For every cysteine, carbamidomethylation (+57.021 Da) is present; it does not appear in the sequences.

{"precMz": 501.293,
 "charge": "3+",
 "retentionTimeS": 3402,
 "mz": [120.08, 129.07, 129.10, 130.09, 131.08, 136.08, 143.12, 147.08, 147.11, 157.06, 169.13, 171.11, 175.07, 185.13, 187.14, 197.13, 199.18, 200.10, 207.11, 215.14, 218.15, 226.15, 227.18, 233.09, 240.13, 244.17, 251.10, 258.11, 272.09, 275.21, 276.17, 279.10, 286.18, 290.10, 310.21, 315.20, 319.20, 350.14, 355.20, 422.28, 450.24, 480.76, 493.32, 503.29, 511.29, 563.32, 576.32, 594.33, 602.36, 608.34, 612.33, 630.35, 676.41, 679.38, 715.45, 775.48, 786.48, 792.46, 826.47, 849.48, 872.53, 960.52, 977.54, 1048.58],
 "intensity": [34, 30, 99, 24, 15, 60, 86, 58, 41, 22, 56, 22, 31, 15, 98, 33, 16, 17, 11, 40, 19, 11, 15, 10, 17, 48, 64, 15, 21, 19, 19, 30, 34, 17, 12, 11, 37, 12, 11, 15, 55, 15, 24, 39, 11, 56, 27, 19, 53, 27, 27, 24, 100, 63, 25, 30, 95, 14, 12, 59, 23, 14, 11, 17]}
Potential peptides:
#1 EKGITTPVLIMTAK (prob. 99%)
Modifications: none
Intensity explained: 29%
Backbone bonds with an ion: 8 of 13
Protein's organism: Streptococcus mutans
Residues the ladder does not order: E1-T6
Peak annotations: 676.41 -> y6, 129.10 -> y1-H2O, 563.32 -> y5, 450.24 -> y4, 147.11 -> y1, 319.20 -> y3, 775.48 -> y7, 612.33 -> b6-H2O, 630.35 -> b6, 130.09 -> y1-NH3, 872.53 -> y8, 218.15 -> y2, 240.13 -> b2-H2O, 310.21 -> int(PVL), 826.47 -> b8, 355.20 -> b7-H2O++, 511.29 -> b5-H2O
Probable co-eluting peptide: SSDYAQGIADAFKK (3+), giving 175.07 -> b2, 275.21 -> y2, 290.10 -> b3, 422.28 -> y3, 608.34 -> y5, 679.38 -> y6, 792.46 -> y7, 849.48 -> y8, 977.54 -> y9, 1048.58 -> y10

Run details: Taxon: Streptococcus mutans serotype C. The sample: material: cytoplasmic membrane; medium: Terleckyj defined medium; genotype: wild type. The digest was prepared with trypsin. Data were collected on Q Exactive HF.